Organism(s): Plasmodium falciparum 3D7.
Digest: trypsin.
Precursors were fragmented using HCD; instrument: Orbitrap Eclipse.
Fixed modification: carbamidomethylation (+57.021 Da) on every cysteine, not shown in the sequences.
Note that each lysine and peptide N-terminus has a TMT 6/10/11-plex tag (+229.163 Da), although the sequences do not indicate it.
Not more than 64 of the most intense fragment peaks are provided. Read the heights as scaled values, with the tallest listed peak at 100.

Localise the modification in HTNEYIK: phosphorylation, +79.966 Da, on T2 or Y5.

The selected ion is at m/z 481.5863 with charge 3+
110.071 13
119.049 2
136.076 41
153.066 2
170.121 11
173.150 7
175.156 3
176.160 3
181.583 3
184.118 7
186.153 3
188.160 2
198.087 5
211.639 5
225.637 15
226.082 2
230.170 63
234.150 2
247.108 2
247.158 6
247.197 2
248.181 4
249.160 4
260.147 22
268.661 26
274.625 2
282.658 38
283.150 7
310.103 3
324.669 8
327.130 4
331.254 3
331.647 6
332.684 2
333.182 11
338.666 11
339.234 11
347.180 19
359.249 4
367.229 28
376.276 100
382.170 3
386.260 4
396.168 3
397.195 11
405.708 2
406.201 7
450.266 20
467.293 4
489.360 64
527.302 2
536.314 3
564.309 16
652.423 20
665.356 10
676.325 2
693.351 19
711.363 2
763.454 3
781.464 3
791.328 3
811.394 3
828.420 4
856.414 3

The modification resides on T2; written in full, HT[Phospho]NEYIK. The ion evidence from b3 2+ at 331.647, y3 at 652.423 and b4 at 791.328 matches a modified T2 and not a modification on Y5.

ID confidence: very high, 99%
Explained peaks: 110.071 imm(H), 136.076 imm(Y), 184.118 b1 2+, 225.637 b2-H3PO4 2+, 230.170 whole tag, 274.625 b2 2+, 282.658 b3-H3PO4 2+, 331.647 b3 2+, 339.234 a1, 347.180 b4-H3PO4 2+, 359.249 y1-NH3, 367.229 b1, 376.276 y1, 396.168 b4 2+, 450.266 b2-H3PO4, 489.360 y2, 564.309 b3-H3PO4, 652.423 y3, 693.351 b4-H3PO4, 763.454 y4-H2O, 781.464 y4, 791.328 b4, 856.414 b5-H3PO4